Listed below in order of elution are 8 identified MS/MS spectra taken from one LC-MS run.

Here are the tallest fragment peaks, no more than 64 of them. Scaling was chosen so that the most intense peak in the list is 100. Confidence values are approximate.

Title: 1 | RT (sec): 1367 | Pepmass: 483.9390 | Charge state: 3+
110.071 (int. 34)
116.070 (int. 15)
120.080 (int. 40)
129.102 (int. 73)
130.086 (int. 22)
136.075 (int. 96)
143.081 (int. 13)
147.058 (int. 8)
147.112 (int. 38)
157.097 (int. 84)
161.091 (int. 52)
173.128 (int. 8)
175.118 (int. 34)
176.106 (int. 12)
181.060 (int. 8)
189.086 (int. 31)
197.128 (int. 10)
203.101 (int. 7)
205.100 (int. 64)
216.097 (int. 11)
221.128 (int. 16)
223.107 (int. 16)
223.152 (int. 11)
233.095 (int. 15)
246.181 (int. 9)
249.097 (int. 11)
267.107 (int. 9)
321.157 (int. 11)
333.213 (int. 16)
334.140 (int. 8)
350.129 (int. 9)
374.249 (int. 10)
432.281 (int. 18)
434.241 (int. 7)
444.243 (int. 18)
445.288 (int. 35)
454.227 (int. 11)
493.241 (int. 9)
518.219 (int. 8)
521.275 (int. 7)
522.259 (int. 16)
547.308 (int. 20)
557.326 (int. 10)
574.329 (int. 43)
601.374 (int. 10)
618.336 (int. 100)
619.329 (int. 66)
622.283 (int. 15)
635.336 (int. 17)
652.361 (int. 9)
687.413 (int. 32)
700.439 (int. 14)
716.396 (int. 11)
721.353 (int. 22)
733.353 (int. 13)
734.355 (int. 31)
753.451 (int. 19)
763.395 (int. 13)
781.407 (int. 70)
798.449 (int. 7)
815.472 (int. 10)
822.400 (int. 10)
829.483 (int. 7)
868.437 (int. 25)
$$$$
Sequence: KYTELQLEAAKR [0.99]
Precursor mass error: -2.5 ppm
Explained intensity: 21%
Cleavages seen: 7 of 11
Order taken from the database: K1-E4, A10-K11
Peak identities: Y immonium 136.075 | y1 175.118 | y3 374.249 | y4 445.288 | b4 522.259 | y5 574.329 | b5 635.336 | y6 687.413 | b6 763.395 | y7-NH3 798.449 | y7 815.472

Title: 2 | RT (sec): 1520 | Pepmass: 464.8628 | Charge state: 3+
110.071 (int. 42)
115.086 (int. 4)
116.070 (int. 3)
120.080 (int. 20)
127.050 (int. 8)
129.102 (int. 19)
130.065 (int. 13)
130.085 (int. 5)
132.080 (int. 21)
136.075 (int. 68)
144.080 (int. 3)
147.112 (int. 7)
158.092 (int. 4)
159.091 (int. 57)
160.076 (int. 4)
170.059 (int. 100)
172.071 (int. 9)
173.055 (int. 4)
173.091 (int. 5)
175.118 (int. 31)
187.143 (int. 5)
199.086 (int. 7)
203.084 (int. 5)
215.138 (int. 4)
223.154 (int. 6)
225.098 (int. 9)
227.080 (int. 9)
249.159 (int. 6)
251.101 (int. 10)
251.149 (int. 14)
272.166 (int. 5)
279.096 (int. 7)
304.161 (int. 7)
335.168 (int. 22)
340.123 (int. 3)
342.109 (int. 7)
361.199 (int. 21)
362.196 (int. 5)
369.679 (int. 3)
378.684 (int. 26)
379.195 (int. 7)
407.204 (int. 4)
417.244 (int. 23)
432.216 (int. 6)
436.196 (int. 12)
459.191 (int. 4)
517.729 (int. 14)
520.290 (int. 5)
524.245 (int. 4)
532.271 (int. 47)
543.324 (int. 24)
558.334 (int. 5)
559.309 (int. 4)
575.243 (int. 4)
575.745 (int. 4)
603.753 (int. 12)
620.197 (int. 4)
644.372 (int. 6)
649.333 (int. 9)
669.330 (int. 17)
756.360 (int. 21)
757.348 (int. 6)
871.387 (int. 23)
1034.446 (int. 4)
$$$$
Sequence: WGDYDSHDIER [0.99]
Precursor mass error: -5.5 ppm
Explained intensity: 54%
Cleavages seen: 10 of 10
Order taken from the database: none
Peak identities: H immonium 110.071 | Y immonium 136.075 | y1-NH3 158.092 | W immonium 159.091 | int GD 173.055 | y1 175.118 | int SH 225.098 | int DY-CO 251.101 | int DY 279.096 | y2 304.161 | y5++ 335.168 | int DSH 340.123 | y6-H2O++ 369.679 | y6++ 378.684 | y3 417.244 | y7++ 436.196 | parent-NH3+++ 459.191 | y8++ 517.729 | y4 532.271 | y9++ 575.243 | y9++ isotope 575.745 | y10++ 603.753 | y5 669.330 | y6 756.360 | y7 871.387 | y8 1034.446

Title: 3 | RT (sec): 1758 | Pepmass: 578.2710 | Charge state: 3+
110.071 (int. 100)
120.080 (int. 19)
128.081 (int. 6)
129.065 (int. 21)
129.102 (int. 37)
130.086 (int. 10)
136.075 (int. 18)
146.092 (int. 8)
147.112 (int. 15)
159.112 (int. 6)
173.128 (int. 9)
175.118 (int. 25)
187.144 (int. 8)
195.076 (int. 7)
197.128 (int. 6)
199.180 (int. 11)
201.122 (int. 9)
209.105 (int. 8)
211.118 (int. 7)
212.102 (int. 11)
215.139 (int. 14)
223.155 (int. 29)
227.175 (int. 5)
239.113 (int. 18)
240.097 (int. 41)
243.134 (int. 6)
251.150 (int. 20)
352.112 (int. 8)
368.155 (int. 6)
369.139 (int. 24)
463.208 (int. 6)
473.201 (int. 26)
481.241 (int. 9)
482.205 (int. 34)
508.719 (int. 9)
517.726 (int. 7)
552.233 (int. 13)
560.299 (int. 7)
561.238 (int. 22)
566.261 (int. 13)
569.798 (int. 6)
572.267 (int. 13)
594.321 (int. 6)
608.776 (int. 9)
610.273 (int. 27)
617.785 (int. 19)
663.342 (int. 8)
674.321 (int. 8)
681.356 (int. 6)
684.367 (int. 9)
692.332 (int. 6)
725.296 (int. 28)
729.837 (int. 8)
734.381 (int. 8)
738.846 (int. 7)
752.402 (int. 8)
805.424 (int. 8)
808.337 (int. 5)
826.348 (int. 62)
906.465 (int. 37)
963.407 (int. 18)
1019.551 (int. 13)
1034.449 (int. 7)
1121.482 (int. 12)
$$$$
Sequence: QQELLSAHTDFC[+71.0371]NR [0.90]
Peak identities: H immonium 110.071 | F immonium 120.080 | int LS-CO 173.128 | y1 175.118 | int LL-CO 199.180 | int LS 201.122 | int EL-CO 215.139 | int LL 227.175 | b2-H2O 239.113 | b2-NH3 240.097 | int EL 243.134 | b3-H2O 368.155 | b3-NH3 369.139 | y3 463.208 | y7-H2O++ 473.201 | b4-H2O 481.241 | y7++ 482.205 | y8-H2O++ 508.719 | y8++ 517.726 | y9-H2O++ 552.233 | y9++ 561.238 | parent-H2O+++ 572.267 | b5-H2O 594.321 | y10-H2O++ 608.776 | y4 610.273 | y10++ 617.785 | y11++ 674.321 | b6-H2O 681.356 | y5 725.296 | y12-H2O++ 729.837 | y12++ 738.846 | b7-H2O 752.402 | y6-H2O 808.337 | y6 826.348 | y7 963.407 | y8 1034.449 | y9 1121.482

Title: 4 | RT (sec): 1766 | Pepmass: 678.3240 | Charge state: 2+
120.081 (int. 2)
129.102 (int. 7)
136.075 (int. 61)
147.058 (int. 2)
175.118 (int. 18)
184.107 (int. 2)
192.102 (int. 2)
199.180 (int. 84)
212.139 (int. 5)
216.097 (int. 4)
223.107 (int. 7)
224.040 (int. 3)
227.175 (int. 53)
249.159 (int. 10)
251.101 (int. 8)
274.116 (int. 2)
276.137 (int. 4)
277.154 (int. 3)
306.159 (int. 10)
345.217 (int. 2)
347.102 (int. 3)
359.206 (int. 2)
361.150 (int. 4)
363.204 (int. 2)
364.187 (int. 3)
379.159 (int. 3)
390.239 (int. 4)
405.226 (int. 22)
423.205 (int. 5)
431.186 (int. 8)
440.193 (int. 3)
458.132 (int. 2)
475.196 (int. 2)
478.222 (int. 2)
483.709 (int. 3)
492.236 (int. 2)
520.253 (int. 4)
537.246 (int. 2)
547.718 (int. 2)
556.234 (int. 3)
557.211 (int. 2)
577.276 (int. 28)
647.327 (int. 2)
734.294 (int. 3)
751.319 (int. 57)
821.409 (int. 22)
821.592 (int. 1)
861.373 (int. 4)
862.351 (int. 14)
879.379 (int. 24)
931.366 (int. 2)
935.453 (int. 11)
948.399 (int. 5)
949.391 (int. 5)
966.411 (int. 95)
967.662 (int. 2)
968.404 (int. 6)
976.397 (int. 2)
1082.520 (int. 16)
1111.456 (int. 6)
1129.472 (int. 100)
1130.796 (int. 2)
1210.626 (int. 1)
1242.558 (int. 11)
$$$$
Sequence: ILYSQC[+71.0371]GDVMR [0.90]
Peak identities: Y immonium 136.075 | y1 175.118 | a2 199.180 | int SQ 216.097 | int YS-CO 223.107 | b2 227.175 | int LY-CO 249.159 | int YS 251.101 | int LY 277.154 | y2 306.159 | int C[+71.0371]GD 347.102 | int YSQ-H2O 361.150 | int LYS 364.187 | int YSQ 379.159 | b3 390.239 | y3 405.226 | y7-H2O++ 431.186 | y7++ 440.193 | y8-NH3++ 475.196 | y8++ 483.709 | y4 520.253 | y9-H2O++ 556.234 | y5 577.276 | y6-NH3 734.294 | y6 751.319 | y7-H2O 861.373 | y7-NH3 862.351 | y7 879.379 | y8-H2O 948.399 | y8-NH3 949.391 | y8 966.411 | y9-H2O 1111.456 | y9 1129.472 | y10 1242.558

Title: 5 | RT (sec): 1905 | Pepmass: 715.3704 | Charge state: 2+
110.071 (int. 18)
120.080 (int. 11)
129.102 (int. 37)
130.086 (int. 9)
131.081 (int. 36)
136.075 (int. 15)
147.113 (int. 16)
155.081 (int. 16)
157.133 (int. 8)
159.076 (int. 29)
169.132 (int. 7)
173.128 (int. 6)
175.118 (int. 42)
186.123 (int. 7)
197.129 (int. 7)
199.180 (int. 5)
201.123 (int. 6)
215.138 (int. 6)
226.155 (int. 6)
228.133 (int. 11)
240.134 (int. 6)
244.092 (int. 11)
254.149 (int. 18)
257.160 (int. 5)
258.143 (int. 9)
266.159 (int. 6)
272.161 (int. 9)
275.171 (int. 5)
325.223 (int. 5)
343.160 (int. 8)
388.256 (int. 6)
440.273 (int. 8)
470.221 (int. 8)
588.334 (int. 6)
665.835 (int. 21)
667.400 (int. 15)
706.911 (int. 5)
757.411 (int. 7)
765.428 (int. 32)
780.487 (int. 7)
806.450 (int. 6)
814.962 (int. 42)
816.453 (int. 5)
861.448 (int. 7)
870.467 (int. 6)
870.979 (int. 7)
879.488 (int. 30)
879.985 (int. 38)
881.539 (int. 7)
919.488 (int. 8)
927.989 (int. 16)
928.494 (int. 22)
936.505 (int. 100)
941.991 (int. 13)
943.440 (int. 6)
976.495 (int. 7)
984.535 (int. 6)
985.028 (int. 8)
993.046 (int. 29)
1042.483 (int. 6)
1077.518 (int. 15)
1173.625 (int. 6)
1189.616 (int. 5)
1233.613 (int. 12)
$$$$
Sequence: VPGVTDC[+71.0371]VAEIQK [0.90]
Peak identities: y1-H2O 129.102 | y1-NH3 130.086 | y1 147.113 | a2 169.132 | b2 197.129 | a3 226.155 | b3 254.149 | y2-H2O 257.160 | y2-NH3 258.143 | y2 275.171 | y3 388.256 | y5 588.334 | y12++ 665.835 | y7 861.448 | b10 1042.483 | y9 1077.518 | y11 1233.613
Probable co-eluting peptide: SAINEVVTREYTINIHKR, charge 3, m/z 715.05; its peaks: b2 159.076 | y1 175.118 | b3 272.161 | y3 440.273 | y5 667.400 | y6 780.487

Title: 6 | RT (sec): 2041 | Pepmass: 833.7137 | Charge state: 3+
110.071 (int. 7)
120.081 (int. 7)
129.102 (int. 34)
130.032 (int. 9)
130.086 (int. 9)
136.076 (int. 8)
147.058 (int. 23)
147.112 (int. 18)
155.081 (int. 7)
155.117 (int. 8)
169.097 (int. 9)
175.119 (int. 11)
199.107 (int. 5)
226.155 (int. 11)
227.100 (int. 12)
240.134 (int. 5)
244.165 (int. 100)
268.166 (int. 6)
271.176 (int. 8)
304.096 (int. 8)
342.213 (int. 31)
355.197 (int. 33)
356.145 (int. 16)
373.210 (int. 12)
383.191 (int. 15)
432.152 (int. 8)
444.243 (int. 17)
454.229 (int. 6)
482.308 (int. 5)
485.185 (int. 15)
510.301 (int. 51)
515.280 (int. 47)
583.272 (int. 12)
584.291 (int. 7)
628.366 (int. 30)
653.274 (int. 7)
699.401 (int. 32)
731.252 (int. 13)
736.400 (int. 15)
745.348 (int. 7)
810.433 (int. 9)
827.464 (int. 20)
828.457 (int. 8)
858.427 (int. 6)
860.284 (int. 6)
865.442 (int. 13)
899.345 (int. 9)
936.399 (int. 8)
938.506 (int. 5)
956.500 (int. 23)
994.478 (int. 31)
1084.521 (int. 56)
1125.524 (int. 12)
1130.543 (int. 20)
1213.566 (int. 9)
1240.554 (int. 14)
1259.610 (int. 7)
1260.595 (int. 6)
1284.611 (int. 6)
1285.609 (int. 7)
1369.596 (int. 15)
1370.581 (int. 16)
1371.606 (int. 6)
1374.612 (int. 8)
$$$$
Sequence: KAAAPAPEEEMDEC[+71.0371]EQALAAEPK [0.90]
Peak identities: y1-H2O 129.102 | y1-NH3 130.086 | y1 147.112 | int AP 169.097 | int PE-CO 199.107 | y2-H2O 226.155 | int PE 227.100 | int AAP 240.134 | y2 244.165 | b3 271.176 | int EC[+71.0371] 304.096 | b4 342.213 | y3-H2O 355.197 | int PEE 356.145 | y3 373.210 | int C[+71.0371]EQ 432.152 | y4 444.243 | a6 482.308 | int PEEE 485.185 | b6 510.301 | y5 515.280 | y6 628.366 | int PAPEEE 653.274 | y7 699.401 | int PEEEMD 731.252 | b8 736.400 | y8-NH3 810.433 | y8 827.464 | b9 865.442 | b17++ 936.399 | y9-H2O 938.506 | y9 956.500 | b10 994.478 | b11 1125.524 | y10 1130.543 | b12 1240.554 | y11 1259.610 | b13 1369.596 | y12 1374.612

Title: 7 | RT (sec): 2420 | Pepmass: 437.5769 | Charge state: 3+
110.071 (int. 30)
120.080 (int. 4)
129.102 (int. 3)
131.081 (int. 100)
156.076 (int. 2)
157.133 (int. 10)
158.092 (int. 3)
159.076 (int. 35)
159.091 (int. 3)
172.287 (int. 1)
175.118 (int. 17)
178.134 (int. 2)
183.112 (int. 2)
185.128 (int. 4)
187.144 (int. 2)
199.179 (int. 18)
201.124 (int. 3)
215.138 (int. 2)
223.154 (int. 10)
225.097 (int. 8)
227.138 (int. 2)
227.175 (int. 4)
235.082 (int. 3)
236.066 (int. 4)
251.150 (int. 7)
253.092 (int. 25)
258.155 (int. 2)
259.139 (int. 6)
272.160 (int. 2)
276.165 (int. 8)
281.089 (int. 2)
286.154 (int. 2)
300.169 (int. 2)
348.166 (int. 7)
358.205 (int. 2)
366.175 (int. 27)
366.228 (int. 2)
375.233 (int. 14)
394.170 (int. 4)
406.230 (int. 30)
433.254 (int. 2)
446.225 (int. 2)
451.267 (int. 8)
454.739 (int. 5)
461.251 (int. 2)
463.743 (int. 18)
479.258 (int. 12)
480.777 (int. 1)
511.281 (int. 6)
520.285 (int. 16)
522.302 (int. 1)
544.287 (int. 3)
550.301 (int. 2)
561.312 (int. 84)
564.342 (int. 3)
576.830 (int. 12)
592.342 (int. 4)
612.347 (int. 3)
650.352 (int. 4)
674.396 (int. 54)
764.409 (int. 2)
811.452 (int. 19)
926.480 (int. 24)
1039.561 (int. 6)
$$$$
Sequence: SALLDHIWVTR [0.99]
Precursor mass error: -4.1 ppm
Explained intensity: 90%
Cleavages seen: 10 of 10
Order taken from the database: none
Peak identities: H immonium 110.071 | a2 131.081 | int AL-CO 157.133 | y1-NH3 158.092 | b2 159.076 | W immonium 159.091 | y1 175.118 | int VT-H2O 183.112 | int AL 185.128 | int LL-CO 199.179 | int VT 201.124 | int HI-CO 223.154 | int DH-CO 225.097 | int LL 227.175 | int HI 251.150 | int DH 253.092 | y2-H2O 258.155 | y2-NH3 259.139 | b3 272.160 | y2 276.165 | int WV 286.154 | int IW 300.169 | y3-NH3 358.205 | int LDH 366.175 | y3 375.233 | y6++ 406.230 | y7-H2O++ 454.739 | y7++ 463.743 | int LLDH 479.258 | y8-H2O++ 511.281 | y8++ 520.285 | y4-NH3 544.287 | y4 561.312 | y9++ 576.830 | y10++ 612.347 | y5 674.396 | y6 811.452 | y7 926.480 | y8 1039.561

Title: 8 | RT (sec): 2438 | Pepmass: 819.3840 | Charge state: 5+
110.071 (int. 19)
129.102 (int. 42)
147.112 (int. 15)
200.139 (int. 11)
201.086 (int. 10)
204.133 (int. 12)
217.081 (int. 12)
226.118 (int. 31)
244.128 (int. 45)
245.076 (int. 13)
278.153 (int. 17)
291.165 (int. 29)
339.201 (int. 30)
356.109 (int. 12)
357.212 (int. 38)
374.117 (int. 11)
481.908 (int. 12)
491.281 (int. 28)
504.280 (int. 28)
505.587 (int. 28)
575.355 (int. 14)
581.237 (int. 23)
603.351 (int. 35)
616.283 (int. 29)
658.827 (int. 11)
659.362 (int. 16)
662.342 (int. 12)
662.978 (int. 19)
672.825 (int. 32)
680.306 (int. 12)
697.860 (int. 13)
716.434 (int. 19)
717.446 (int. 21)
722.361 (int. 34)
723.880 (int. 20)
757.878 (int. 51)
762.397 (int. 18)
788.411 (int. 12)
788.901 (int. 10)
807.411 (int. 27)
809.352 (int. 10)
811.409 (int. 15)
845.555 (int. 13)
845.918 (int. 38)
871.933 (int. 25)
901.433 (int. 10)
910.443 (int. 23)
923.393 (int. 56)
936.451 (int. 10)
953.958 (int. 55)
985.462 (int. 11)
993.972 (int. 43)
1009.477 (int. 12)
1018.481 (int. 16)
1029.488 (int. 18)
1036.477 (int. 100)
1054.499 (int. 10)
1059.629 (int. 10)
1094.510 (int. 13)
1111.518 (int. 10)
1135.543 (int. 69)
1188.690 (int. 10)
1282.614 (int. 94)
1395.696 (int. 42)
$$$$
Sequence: C[+71.0371]GSGPVHISGQHLVAVEEDAESEDEEEEDVKLLSISGK [0.90]
Peak identities: H immonium 110.071 | y1-H2O 129.102 | y1 147.112 | int AE 201.086 | y2 204.133 | int ES 217.081 | int ED 245.076 | y3 291.165 | int EED-H2O 356.109 | int EED 374.117 | b14+++ 481.908 | y5 491.281 | b15+++ 505.587 | b12++ 616.283 | y12++ 659.362 | b19+++ 662.978 | b13++ 672.825 | y7 717.446 | b14++ 722.361 | y13++ 723.880 | b15++ 757.878 | y14++ 788.411 | b16++ 807.411 | y8 845.555 | y15++ 845.918 | b17++ 871.933 | y16-H2O++ 901.433 | y16++ 910.443 | b18++ 936.451 | y17++ 953.958 | b19-NH3++ 985.462 | b19++ 993.972 | y18-H2O++ 1009.477 | y18++ 1018.481 | b20++ 1029.488 | y10 1059.629 | b11 1094.510 | y20++ 1111.518 | y11 1188.690

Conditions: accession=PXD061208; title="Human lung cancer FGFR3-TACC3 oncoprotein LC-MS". The sample material stems from Homo sapiens. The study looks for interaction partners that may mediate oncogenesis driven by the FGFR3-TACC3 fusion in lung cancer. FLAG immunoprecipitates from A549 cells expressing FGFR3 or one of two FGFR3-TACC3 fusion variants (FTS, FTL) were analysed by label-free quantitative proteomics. Recorded for this sample: strain: A549; material: cell lysate immunoprecipitate; genotype: FGFR3 overexpression; extract: anti-FLAG immunoprecipitation. The digest was prepared with trypsin. Spectra from Orbitrap Exploris 480, fragmentation method HCD.